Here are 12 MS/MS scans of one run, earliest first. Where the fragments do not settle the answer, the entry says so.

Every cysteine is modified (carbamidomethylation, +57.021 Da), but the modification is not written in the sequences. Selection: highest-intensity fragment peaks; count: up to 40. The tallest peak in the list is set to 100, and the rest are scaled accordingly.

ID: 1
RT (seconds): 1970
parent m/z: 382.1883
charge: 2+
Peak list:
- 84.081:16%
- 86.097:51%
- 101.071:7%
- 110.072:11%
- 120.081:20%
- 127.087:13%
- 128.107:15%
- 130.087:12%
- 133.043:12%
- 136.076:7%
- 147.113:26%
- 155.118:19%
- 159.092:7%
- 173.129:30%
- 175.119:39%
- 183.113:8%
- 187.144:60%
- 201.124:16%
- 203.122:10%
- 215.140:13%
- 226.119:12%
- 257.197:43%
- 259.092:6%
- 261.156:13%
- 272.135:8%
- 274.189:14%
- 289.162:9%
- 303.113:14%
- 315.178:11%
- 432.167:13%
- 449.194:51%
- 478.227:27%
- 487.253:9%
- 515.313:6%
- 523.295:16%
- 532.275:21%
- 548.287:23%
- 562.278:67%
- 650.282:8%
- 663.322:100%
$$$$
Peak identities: 175.119 [y1 +R] | 289.162 [y2 +N] | 548.287 [y5 +TTG] | 272.135 [y2-NH3]
Leading candidate: TNTTGNR (confidence 45%) or anything else (confidence 55%)
Observed mass: 762.362 Da

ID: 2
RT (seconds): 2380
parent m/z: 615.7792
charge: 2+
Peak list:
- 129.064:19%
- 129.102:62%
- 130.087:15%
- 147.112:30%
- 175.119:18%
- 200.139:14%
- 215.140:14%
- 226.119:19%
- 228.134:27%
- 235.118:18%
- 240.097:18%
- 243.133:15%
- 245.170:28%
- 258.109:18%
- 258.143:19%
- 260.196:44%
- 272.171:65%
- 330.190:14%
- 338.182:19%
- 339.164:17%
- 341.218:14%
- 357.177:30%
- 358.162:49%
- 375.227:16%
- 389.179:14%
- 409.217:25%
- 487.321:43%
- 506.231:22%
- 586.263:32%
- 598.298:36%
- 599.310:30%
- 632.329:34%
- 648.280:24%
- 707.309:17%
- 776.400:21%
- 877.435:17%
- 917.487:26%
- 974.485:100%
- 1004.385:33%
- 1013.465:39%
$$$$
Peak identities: none made
Leading candidate: unassigned
Observed mass: 1229.544 Da

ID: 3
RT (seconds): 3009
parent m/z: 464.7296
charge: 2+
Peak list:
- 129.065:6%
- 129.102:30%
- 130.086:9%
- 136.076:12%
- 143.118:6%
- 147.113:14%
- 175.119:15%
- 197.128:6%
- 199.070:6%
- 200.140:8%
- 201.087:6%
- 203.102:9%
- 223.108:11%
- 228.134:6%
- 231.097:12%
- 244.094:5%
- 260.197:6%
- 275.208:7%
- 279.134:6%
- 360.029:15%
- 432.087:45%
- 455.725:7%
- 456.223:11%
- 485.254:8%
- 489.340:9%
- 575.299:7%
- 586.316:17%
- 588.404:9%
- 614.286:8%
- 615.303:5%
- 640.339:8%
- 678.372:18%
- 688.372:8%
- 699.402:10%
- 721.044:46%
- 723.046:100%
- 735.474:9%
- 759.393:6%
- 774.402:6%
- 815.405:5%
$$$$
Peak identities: 175.119 [y1 +R] | 485.254 [y3 +YF] | 614.286 [y4 +E] | 199.070 [b2-NH3] | 455.725 [precursor-H2O 2+] | 456.223 [precursor-NH3 2+] | 136.076 [Y immonium]
Leading candidate: QSVEYFR (confidence 55%) or anything else (confidence 45%)
Observed mass: 927.445 Da

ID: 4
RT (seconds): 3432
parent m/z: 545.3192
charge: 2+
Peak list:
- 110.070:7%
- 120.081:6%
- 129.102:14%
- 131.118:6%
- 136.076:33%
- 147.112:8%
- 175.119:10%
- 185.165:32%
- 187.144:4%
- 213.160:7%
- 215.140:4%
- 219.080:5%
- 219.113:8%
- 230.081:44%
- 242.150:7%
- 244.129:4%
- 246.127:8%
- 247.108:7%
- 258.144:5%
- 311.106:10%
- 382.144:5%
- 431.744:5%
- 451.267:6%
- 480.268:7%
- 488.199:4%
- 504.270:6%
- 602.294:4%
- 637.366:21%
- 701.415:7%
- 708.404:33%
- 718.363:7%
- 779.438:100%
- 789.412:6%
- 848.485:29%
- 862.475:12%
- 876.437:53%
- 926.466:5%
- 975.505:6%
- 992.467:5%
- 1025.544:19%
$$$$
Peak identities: 147.112 [y1 +K] | 701.415 [y6] | 848.485 [y7 +F] | 242.150 [b2 +LQ] | 718.363 [b6] | 129.102 [y1-H2O] | 480.268 [y8-NH3 2+] | 120.081 [F immonium]
Leading candidate: LQFTLDKPK (confidence 65%) or anything else (confidence 35%)
Observed mass: 1088.624 Da

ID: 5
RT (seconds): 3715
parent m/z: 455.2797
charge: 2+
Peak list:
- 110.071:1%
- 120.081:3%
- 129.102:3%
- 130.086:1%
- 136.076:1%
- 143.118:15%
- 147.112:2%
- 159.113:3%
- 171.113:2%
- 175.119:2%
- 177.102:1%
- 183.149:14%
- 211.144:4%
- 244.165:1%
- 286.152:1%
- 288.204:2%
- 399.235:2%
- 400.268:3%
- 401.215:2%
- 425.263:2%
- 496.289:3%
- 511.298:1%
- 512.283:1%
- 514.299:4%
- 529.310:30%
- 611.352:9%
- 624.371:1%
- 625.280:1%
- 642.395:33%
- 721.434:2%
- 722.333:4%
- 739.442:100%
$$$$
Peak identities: none made
Leading candidate: no confident match
Observed mass: 908.545 Da

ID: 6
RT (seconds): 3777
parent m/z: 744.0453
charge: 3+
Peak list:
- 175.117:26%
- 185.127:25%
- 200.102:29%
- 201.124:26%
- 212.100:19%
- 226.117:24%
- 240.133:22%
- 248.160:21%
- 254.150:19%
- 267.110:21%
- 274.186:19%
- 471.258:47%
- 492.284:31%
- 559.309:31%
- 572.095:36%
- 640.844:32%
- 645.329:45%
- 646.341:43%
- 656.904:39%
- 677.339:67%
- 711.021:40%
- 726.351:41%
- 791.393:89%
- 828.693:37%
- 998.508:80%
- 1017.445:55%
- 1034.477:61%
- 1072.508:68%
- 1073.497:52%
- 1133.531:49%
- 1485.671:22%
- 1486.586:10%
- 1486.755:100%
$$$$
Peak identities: none made
Leading candidate: unknown
Observed mass: 2229.114 Da

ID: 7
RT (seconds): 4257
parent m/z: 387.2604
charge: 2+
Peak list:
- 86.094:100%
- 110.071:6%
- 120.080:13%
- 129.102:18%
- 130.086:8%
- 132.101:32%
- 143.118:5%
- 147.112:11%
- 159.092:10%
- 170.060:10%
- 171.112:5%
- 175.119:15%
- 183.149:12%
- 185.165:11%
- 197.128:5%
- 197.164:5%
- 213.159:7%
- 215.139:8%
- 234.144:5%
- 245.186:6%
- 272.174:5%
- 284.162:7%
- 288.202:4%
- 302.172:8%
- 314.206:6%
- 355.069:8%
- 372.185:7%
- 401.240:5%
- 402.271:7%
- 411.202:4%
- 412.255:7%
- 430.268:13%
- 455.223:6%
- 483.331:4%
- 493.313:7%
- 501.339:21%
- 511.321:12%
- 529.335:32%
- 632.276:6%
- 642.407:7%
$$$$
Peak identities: none made
Leading candidate: unknown
Observed mass: 772.506 Da

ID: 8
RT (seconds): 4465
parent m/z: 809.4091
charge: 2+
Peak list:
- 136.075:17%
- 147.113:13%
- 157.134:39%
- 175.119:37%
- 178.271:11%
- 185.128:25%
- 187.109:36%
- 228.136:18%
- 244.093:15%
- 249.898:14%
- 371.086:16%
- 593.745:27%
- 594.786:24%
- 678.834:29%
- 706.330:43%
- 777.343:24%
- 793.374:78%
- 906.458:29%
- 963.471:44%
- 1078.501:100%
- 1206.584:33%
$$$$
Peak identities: none made
Leading candidate: none found
Observed mass: 1616.804 Da

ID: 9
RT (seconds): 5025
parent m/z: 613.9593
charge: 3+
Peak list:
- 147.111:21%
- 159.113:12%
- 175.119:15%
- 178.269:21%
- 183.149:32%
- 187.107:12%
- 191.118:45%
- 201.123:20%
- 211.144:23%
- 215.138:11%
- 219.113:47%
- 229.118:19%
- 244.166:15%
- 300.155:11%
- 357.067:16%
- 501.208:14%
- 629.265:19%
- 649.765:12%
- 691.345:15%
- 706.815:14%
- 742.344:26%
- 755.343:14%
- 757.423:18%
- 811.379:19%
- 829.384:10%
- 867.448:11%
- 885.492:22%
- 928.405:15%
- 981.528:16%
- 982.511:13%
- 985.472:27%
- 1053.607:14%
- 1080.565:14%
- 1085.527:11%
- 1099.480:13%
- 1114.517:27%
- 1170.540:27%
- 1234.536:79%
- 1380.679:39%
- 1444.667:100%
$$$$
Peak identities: none made
Leading candidate: unknown
Observed mass: 1838.856 Da

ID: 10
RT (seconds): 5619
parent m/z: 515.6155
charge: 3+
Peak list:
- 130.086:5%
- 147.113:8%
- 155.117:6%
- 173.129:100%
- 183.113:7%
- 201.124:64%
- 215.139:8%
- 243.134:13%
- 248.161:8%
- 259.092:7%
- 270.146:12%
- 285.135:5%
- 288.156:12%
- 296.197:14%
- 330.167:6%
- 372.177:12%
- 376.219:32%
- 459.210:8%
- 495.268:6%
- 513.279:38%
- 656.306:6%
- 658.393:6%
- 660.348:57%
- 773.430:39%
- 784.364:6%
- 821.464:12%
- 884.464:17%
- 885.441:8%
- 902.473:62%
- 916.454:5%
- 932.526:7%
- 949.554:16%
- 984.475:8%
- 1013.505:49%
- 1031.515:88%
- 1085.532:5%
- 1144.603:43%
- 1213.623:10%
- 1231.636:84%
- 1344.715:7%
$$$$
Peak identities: none made
Leading candidate: no reliable match
Observed mass: 1543.825 Da

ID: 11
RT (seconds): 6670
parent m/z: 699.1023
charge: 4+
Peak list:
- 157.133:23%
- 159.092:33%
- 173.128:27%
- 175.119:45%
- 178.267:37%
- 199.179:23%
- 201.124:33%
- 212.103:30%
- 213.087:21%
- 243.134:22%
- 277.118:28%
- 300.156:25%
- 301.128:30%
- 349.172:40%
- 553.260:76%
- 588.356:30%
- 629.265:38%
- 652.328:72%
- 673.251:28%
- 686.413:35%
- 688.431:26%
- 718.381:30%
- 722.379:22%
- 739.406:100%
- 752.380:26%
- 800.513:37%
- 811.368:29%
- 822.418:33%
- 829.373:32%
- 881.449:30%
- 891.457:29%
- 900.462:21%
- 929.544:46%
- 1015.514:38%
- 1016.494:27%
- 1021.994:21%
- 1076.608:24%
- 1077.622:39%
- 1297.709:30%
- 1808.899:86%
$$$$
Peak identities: 349.172 [y3 +SDK] | 553.260 [y5 +GF] | 652.328 [y6 +V] | 301.128 [b2 +HY] | 673.251 [b5 +QED] | 1808.899 [b16] | 1021.994 [b18 2+ +YA]
Leading candidate: HYQEDIFSVALHPTGLYAVVGFSDK (confidence 90%)
Theoretical neutral mass: 2792.3810 Da
Observed mass: 2792.380 Da

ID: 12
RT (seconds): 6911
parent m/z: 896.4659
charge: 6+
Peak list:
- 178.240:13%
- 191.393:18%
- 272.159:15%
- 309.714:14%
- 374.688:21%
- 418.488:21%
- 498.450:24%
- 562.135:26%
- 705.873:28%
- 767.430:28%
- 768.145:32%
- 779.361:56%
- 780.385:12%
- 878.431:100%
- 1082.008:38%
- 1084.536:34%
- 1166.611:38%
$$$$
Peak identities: none made
Leading candidate: no peptide assigned
Observed mass: 5372.752 Da

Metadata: Conditions of this sample: organism: Cuerna striata; material: spermatostyles (pooled from several males); extract: SDS-PAGE gel slice, in-gel tryptic digest; fraction: gel slice 3. Proteins were cut into peptides with trypsin. Note that the instrument was Orbitrap Fusion Lumos.